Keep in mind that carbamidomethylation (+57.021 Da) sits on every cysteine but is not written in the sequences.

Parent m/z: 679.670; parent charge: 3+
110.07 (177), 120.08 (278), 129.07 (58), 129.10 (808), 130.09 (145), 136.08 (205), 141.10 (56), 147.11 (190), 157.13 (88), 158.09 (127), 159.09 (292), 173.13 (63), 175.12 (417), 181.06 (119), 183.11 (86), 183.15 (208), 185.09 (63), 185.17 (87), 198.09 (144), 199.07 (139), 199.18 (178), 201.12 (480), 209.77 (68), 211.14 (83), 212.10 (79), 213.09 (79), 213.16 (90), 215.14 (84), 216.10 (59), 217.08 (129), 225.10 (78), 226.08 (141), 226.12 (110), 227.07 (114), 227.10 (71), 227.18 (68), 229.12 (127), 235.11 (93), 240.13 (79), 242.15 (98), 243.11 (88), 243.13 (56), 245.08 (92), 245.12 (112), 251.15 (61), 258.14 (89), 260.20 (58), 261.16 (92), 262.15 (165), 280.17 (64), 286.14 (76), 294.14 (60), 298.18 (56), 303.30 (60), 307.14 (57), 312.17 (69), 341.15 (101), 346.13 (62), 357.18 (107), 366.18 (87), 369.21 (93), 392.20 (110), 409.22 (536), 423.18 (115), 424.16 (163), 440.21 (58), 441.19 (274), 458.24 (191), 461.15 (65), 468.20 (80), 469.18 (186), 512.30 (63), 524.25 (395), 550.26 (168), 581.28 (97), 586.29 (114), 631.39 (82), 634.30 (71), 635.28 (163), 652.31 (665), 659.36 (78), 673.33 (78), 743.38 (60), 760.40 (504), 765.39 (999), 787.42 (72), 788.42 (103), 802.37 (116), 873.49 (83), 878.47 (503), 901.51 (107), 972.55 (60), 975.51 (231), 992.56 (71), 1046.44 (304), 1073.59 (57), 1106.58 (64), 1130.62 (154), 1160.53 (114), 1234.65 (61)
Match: GGSKQQSEEDLLLQDFSR, probability 99%
Calculated mass: 2035.9811 Da | Share of listed intensity explained: 38% | Bond coverage: 13 of 17 | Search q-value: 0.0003 | Source protein: Translocon-associated protein subunit gamma (Ssr3, Q9DCF9) | Location: 5-22 | Protein's organism: Mus musculus | Precursor neutral mass: 2035.988 Da | Order not shown by the fragments: G1-Q5
Identified fragments:
mz,ion
120.08,imm(F)
158.09,y1-NH3
175.12,y1
245.12,y2-NH3
262.15,y2
312.17,b4-H2O
346.13,internal-SEE
357.18,internal-LQD
392.20,y3-NH3
409.22,y3
458.24,b5
461.15,internal-SEED
524.25,y4
586.29,b6
634.30,y5-H2O
635.28,y5-NH3
652.31,y5
673.33,b7
765.39,y6
802.37,b8
878.47,y7
1046.44,b10
1106.58,y9

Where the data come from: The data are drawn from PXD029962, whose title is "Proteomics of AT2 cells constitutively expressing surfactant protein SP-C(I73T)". The sample was obtained from Mus musculus. Recorded for this sample: strain: C57BL/6J; material: isolated lung alveolar type 2 cells; genotype: Sftpc I73T knock-in (I73T/CreERT). Enzyme used for proteolysis: trypsin. Note that the data were acquired on Q Exactive HF with HCD fragmentation.